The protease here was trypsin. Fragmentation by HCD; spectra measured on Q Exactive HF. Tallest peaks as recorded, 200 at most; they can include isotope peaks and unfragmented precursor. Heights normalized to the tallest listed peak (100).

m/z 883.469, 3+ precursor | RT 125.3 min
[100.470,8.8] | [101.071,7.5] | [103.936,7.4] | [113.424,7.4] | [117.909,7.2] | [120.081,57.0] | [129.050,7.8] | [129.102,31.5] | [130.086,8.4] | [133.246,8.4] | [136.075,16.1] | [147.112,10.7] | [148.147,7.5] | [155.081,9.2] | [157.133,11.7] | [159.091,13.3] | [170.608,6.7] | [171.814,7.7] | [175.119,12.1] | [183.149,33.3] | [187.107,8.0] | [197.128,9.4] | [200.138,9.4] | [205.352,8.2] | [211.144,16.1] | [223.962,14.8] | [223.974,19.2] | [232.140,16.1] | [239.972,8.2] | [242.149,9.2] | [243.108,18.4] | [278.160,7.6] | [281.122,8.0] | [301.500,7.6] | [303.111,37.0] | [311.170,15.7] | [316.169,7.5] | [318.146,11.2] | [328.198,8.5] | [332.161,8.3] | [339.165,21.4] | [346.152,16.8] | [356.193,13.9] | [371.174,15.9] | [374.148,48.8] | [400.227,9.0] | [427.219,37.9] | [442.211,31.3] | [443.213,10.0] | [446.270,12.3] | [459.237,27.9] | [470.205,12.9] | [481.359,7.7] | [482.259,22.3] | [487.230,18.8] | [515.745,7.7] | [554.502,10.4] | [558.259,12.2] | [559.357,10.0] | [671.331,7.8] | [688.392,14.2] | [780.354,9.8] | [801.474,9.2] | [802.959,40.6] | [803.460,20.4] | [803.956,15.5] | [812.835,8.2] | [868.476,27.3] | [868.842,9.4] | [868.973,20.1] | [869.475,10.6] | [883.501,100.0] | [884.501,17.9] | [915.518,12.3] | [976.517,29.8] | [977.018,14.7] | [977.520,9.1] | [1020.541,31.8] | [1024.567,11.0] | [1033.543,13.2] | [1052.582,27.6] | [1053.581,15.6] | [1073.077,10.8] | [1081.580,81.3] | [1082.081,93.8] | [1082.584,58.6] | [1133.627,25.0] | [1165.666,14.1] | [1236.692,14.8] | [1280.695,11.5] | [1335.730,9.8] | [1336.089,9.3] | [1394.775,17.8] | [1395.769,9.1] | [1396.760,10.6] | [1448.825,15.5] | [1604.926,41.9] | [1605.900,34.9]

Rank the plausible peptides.
MGNALPLTDMPLGTAIHNIEITLGR
Assignment confidence: near certain

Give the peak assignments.
1082.081 y(20)++ M+1, 1081.580 y(20)++, 1082.584 y(20)++ M+2, 374.148 b(4)+, 1604.926 y(15)+, 802.959 y(15)++, 427.219 int. PLTD, 303.111 b(3)+, 976.517 y(18)++, 459.237 a(5)+, 1052.582 y(9)+, 868.476 y(16)++, 803.460 y(15)++ M+1, 868.973 y(16)++ M+1, 487.230 b(5)+, 243.108 int. GNA, 1394.775 y(13)+, 346.152 a(4)+, 232.140 y(2)+, 1053.581 y(9)+ M+1, 803.956 y(15)++ M+2, 1236.692 y(11)+, 977.018 y(18)++ M+1, 688.392 y(6)+, 1165.666 y(10)+, 356.193 int. GNAL, 470.205 b(5)-NH3+, 915.518 y(8)+, 446.270 y(4)+, 558.259 int. PLTDM, 175.119 y(1)+, 1073.077 y(20)-NH3++, 869.475 y(16)++ M+2, 559.357 y(5)+, 801.474 y(7)+, 977.520 y(18)++ M+2, 1395.769 y(13)+ M+1, 328.198 y(3)-NH3+